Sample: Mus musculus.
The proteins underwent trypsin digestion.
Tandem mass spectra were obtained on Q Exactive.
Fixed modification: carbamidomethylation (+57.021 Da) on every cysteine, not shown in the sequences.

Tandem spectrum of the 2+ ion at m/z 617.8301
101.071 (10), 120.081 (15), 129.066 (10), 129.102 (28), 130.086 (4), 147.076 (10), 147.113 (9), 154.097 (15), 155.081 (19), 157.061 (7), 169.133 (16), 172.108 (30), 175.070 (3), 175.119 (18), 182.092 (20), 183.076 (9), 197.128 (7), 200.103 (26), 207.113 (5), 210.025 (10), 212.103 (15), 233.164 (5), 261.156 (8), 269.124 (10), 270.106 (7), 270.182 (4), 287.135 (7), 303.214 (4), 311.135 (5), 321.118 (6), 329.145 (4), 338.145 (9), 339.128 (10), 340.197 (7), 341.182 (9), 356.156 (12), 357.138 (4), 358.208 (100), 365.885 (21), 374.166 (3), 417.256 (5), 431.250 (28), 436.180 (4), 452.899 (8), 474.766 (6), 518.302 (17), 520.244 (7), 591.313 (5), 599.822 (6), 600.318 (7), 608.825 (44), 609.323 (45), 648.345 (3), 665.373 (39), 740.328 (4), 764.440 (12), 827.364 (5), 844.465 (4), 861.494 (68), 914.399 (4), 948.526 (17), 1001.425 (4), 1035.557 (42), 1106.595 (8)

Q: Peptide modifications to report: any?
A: No, nothing to report.

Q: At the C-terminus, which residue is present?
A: R = arginine.

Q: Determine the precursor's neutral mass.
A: It comes to 1233.646 Da, via (m/z − 1.00728) × 2.

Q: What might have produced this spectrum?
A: {"QASSPVFTNKR": "confident"}

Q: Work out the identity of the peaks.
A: 101.07: a1, 120.08: immonium F, 147.08: int SS-CO, 157.06: int SS-H2O, 169.13: int PV-CO, 172.11: a2, 175.07: int SS, 175.12: y1, 182.09: b2-H2O, 183.08: b2-NH3, 197.13: int PV, 200.10: b2, 269.12: b3-H2O, 270.11: b3-NH3, 287.14: b3, 303.21: y2, 356.16: b4-H2O, 357.14: b4-NH3, 374.17: b4, 417.26: y3, 431.25: y7++, 474.77: y8++, 518.30: y4, 608.83: precursor-H2O++, 609.32: precursor-NH3++, 648.35: y5-NH3, 665.37: y5, 764.44: y6, 844.47: y7-NH3, 861.49: y7, 948.53: y8, 1035.56: y9, 1106.60: y10

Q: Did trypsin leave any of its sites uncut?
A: The missed-cleavage count is 1, with no cut after K10.

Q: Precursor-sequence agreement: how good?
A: The calculated m/z comes out at 617.8306, for an error of -0.8 ppm.

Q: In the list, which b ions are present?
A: b2, b3 and b4.

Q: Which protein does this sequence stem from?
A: Leucine zipper protein 1 (Luzp1, Q8R4U7), residues 421 to 431 (not unique: other genes encoding it, 1).